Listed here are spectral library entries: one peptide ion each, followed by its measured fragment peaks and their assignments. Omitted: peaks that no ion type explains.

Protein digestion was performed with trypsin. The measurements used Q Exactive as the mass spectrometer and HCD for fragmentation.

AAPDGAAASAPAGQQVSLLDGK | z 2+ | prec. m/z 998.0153
129.103	8	y1-H2O
200.103	7	internal GAA
204.134	25	y2
213.087	19	internal PD
270.108	20	internal PDG
271.141	7	internal GAAA
315.129	6	internal DGAA
319.161	19	y3
341.146	35	internal APDG
354.178	8	internal PAGQ
384.189	15	a5
394.170	12	b5-H2O
412.182	35	b5
432.246	16	y4
455.226	20	a6
465.210	15	b6-H2O
482.231	7	internal PAGQQ
483.220	53	b6
526.258	9	a7
536.246	5	b7-H2O
545.328	10	y5
554.255	26	b7
581.303	13	internal PAGQQV
597.298	6	a8
625.295	12	b8
632.361	26	y6
694.321	14	b9-H2O
712.329	6	b9
731.427	12	y7
765.353	6	b10-H2O
859.482	8	y8
917.969	6	y20-H2O²⁺
926.973	11	y20²⁺
1044.563	13	y10
1194.632	6	y12-H2O
1195.622	6	y12-NH3
1212.658	100	y12
1283.709	18	y13
1370.724	27	y14
1441.755	16	y15
1512.798	11	y16
Conf.: very strong